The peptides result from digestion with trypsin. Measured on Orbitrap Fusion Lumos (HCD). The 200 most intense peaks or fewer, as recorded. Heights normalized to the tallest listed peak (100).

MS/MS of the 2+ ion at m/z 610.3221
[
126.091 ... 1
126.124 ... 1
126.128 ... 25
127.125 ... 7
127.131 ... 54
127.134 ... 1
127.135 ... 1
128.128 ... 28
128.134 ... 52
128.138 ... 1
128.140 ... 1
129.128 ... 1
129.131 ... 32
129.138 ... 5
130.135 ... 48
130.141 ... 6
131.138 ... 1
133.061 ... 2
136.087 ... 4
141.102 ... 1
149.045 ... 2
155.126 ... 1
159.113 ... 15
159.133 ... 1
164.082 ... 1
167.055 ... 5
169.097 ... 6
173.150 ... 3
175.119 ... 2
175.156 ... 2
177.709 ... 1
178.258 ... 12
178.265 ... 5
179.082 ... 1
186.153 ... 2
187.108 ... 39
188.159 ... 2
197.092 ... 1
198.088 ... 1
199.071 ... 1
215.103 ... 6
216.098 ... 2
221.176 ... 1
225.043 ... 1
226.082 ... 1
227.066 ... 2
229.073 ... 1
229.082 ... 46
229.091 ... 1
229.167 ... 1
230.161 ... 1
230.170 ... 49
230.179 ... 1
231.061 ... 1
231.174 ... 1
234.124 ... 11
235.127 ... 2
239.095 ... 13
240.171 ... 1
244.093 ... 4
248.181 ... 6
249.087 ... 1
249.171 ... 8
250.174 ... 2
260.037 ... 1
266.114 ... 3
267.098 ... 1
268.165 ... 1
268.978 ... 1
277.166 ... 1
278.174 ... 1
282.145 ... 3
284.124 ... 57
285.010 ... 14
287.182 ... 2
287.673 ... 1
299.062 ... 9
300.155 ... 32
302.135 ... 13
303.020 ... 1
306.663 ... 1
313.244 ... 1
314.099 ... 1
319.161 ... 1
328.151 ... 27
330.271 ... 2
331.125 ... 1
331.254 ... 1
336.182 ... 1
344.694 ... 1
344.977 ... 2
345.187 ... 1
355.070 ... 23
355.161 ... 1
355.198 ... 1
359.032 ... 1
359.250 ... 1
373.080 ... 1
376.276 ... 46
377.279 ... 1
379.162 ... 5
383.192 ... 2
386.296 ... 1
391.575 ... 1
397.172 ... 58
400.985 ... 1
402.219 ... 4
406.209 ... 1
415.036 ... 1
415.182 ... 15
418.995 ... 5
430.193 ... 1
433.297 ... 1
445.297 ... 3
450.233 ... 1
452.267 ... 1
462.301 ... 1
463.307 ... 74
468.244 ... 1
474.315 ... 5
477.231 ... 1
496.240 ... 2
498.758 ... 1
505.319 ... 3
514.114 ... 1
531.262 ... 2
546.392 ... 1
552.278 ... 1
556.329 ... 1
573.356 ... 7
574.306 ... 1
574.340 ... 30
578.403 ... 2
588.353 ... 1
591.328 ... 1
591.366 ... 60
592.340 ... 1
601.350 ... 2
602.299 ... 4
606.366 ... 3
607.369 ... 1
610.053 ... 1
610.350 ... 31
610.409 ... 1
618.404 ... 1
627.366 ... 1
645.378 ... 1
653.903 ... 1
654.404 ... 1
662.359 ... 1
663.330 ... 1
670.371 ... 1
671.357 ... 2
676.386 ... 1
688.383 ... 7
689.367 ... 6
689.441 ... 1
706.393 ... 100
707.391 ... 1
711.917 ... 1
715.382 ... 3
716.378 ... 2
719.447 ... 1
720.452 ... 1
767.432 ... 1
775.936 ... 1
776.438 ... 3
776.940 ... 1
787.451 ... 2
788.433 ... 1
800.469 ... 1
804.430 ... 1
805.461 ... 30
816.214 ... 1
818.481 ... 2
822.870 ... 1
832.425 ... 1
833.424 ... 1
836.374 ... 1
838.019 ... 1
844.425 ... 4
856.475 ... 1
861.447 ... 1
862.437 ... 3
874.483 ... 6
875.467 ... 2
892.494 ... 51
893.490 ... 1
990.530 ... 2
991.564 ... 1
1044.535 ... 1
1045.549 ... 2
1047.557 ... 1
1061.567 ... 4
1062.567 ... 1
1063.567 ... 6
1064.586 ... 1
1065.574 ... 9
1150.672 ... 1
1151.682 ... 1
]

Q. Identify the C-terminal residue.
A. Lysine (K)

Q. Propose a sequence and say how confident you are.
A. (+42.01)-ADVSVDQSK(+229.16) (confidence 99%)

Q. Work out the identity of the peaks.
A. 706.393 (y4), 463.307 (y2), 591.366 (y3), 397.172 (b4-H2O), 284.124 (internal-DVS-H2O), 127.131 (reporter), 128.134 (reporter), 892.494 (y6), 230.170 (intact tag), 130.135 (reporter), 376.276 (y1), 229.082 (b2), 187.108 (internal-VS), 129.131 (reporter), 300.155 (a3), 574.340 (y3-NH3), 805.461 (y5), 128.128 (reporter), 328.151 (b3), 126.128 (reporter), 415.182 (b4), 159.113 (internal-VS-CO), 302.135 (internal-DVS), 688.383 (y4-H2O), 127.125 (reporter), 573.356 (y3-H2O), 169.097 (internal-VS-H2O), 689.367 (y4-NH3), 130.141 (reporter), 215.103 (internal-DV), 874.483 (y6-H2O), 129.138 (reporter), 244.093 (internal-DQ), 445.297 (y2-H2O), 787.451 (y5-H2O), 496.240 (b5-H2O), 875.467 (y6-NH3), 216.098 (internal-QS), 127.135 (reporter), 893.490 (y6 isotope), 991.564 (y7), 345.187 (y4-NH3^2+), 126.124 (reporter), 344.694 (y4-H2O^2+), 131.138 (reporter), 331.125 (internal-DQS), 788.433 (y5-NH3), 128.140 (reporter), 359.250 (y1-NH3), 707.391 (y4 isotope), 129.128 (reporter), 127.134 (reporter), 377.279 (y1 isotope), 430.193 (internal-SVDQ), 128.138 (reporter), 231.174 (intact tag isotope), 198.088 (internal-QS-H2O)
Likely co-fragmented peptide: (+229.16)-GDEALEK(+229.16) [z=2] - 402.219 (b2), 505.319 (y2), 531.262 (b3), 602.299 (b4), 618.404 (y3), 689.441 (y4), 715.382 (b5), 818.481 (y5), 844.425 (b6)